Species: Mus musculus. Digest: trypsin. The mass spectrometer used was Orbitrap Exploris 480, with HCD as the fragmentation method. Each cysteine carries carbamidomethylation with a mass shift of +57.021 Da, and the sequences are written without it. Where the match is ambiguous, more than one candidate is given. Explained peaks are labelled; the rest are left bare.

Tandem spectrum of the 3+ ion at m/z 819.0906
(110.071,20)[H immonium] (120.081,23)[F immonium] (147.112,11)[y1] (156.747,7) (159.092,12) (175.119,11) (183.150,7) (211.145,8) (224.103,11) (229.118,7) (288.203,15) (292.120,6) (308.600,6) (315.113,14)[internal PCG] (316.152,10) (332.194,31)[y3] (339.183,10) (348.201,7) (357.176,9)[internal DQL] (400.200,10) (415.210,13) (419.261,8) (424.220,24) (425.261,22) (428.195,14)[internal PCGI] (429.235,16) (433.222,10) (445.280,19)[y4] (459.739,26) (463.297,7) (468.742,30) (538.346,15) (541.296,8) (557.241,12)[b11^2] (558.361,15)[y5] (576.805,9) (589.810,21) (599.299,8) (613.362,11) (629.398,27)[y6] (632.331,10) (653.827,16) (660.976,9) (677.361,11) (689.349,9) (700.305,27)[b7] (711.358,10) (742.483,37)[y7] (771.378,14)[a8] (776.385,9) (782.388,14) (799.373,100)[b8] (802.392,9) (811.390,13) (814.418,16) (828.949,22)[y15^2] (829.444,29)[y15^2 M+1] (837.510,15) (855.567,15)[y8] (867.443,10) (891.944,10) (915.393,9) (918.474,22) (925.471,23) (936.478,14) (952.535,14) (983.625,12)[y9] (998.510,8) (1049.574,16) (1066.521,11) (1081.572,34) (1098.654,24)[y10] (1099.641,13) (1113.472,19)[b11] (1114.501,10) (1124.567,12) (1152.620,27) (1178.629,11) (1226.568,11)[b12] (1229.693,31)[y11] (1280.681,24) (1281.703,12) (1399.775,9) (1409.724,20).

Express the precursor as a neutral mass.
It is 2454.250 Da, since (m/z − 1.00728) × 3 gives that value.

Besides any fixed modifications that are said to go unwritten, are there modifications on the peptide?
Negative.

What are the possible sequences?
1) AEHSFAGVPCGIMDQLIALLGQK (99%)

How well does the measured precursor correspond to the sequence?
The mass error is +4.1 ppm, as the calculated m/z is 819.0873.